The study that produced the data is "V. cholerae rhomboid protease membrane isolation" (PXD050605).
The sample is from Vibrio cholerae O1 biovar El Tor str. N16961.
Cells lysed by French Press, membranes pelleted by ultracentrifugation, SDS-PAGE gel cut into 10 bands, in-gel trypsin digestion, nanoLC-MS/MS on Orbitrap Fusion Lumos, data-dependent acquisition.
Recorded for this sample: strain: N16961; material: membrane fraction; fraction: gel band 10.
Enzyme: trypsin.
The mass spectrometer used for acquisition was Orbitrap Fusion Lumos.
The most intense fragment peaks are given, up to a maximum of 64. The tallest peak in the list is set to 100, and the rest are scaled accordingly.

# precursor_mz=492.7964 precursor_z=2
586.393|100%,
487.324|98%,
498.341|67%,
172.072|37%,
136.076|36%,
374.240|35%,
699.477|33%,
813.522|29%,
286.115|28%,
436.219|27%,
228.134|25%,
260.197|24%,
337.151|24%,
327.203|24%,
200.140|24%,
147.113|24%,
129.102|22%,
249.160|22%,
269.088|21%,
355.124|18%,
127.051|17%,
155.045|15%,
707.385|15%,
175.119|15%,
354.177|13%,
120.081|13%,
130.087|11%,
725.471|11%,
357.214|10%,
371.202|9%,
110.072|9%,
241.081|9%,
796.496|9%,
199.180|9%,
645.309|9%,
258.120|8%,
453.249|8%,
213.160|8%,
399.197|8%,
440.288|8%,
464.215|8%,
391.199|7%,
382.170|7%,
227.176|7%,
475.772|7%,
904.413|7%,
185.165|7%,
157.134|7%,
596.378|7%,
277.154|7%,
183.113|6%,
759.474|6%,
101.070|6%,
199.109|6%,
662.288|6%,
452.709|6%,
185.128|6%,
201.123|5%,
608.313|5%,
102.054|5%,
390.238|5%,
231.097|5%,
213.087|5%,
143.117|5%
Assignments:
129.102,y(1)-H2O
130.087,y(1)-NH3
147.113,y(1)
155.045,b(2)-NH3
172.072,b(2)
185.165,internal LV-CO
200.140,internal NL-CO
213.160,internal LV
228.134,internal NL
258.120,a(3)
260.197,y(2)
269.088,b(3)-NH3
286.115,b(3)
327.203,internal NLV
357.214,y(3)-NH3
371.202,a(4)
374.240,y(3)
382.170,b(4)-NH3
399.197,b(4)
440.288,internal NLVL
487.324,y(4)
586.393,y(5)
699.477,y(6)
707.385,b(7)-H2O
796.496,y(7)-NH3
813.522,y(7)
Possible identities:
#1 GNNLVLNLK [secure]
Molecular formula: C43H77N13O13 | Theoretical neutral mass: 983.5764 Da | Error: +1.9 ppm | Backbone bonds with an ion: 7 of 8 | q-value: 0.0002 | Observed mass: 983.578 Da | Order taken from the database: G1-N2